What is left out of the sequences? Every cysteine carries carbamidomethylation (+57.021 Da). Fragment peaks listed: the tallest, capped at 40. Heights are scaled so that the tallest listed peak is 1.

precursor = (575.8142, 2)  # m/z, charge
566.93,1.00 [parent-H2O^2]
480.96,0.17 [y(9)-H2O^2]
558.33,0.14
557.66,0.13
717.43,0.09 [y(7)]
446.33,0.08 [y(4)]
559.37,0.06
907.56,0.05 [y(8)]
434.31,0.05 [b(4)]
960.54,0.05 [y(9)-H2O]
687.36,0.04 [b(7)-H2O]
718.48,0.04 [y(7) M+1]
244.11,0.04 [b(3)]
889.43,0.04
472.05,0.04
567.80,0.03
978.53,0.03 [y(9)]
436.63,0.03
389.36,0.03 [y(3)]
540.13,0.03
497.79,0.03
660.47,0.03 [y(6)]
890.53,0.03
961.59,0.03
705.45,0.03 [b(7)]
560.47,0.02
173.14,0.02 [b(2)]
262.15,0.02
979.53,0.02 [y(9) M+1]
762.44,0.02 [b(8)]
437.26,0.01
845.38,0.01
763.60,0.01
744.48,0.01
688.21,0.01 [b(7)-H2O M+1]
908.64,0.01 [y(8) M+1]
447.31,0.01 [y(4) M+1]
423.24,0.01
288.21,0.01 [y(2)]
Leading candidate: TAAW(kyn)GTLGTLR (confidence 90%)
PTMs: oxidation to kynurenine on W4
Formula: C50H83N15O16
Calculated mass: 1149.6142 Da
Explained intensity: 73%
Bonds covered: 7 of 10
Protein: Annexin A9 (ANXA9, O76027)
Species: Homo sapiens
Stretches of unproven order: T1-A2, T6-L7, L10-R11

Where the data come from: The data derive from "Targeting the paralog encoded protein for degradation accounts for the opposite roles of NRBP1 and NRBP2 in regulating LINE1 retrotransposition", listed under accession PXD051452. The sample comes from Homo sapiens. For digestion, trypsin was used. Fragment m/z values are accurate only to about 0.5.